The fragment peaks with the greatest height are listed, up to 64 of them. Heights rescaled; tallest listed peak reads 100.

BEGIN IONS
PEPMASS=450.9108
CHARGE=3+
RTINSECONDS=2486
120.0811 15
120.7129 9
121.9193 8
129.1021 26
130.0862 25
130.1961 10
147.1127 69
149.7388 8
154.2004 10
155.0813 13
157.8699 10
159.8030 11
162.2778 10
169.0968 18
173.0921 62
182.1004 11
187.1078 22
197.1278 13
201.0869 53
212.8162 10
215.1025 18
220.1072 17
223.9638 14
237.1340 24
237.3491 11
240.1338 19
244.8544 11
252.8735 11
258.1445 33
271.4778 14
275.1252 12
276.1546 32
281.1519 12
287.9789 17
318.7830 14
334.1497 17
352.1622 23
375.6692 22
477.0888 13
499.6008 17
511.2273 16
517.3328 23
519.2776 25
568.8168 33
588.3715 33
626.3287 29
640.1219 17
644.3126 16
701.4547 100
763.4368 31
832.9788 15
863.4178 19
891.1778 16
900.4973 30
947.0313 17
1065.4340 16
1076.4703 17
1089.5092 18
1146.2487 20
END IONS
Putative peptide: VDVHHFNLLEK (0.99)
Modifications: none | Theoretical neutral mass: 1349.7092 Da | Error: +1.0 ppm | Explained intensity: 33% | Backbone bonds with an ion: 7 of 10 | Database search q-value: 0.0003 | Protein's organism: Candidatus Thiodictyon | Observed mass: 1349.711 Da | Residues whose order the peaks leave open: F6-L9
Peaks accounted for:
  120.0811 immonium F
  129.1021 y1-H2O+
  130.0862 y1-NH3+
  147.1127 y1+
  187.1078 a2+
  215.1025 b2+
  258.1445 y2-H2O+
  276.1546 y2+
  352.1622 internal-DVH
  519.2776 y8++
  568.8168 y9++
  626.3287 y10++
  763.4368 y6+
  900.4973 y7+

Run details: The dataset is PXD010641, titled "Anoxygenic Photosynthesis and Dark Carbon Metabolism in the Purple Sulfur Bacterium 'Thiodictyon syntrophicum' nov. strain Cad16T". Organism(s): Candidatus Thiodictyon syntrophicum str. Cad16. Sample conditions: strain: Cad16T; genome: GCA_002813775.1; material: cells from in situ dialysis bag culture; medium: autotrophic Pfennig's medium II; setting: Lake Cadagno chemocline, in situ. Digested with trypsin. Run on Q Exactive, fragmented with HCD.